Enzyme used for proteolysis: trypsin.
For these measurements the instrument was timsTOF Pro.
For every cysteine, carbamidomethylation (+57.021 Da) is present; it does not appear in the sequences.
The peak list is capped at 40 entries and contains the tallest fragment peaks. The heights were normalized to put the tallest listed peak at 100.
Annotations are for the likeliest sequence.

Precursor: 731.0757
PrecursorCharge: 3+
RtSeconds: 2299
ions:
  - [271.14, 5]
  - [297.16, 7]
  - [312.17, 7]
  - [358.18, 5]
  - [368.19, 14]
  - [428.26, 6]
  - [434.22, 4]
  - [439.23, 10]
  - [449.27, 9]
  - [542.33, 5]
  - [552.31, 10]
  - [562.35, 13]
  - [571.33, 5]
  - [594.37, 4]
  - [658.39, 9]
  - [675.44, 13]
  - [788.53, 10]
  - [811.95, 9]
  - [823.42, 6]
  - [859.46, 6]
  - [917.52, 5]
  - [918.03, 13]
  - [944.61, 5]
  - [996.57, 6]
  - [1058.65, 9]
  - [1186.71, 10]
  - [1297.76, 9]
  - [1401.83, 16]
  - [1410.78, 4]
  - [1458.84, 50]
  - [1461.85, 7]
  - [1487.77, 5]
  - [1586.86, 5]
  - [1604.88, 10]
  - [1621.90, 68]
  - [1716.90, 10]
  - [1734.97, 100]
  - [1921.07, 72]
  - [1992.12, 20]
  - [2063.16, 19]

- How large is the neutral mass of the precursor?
  By the relation M = (m/z − 1.00728) × 3, M is 2190.205 Da.

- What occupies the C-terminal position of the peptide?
  It is lysine (K).

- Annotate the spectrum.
  y17 (1734.97); y19 (1921.07); y16 (1621.90); y15 (1458.84); y20 (1992.12); y21 (2063.16); y14 (1401.83); y6 (675.44); y5 (562.35); y12 (1186.71); b6-H2O (439.23); y7 (788.53); b7-H2O (552.31); y16-NH3 (1604.88); y4 (449.27); y13-NH3 (1297.76); y10 (1058.65); y20 2+ (996.57); b4 (271.14); y9 (944.61); b5 (358.18); y18 2+ (917.52)

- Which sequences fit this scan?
  GAAASVLYGSQGANGVILLSSKK
Chance of being right: 0.99

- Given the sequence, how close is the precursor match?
  Error in ppm: +2.0 (calculated m/z 731.0742).

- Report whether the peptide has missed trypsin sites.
  n = 1; after K22.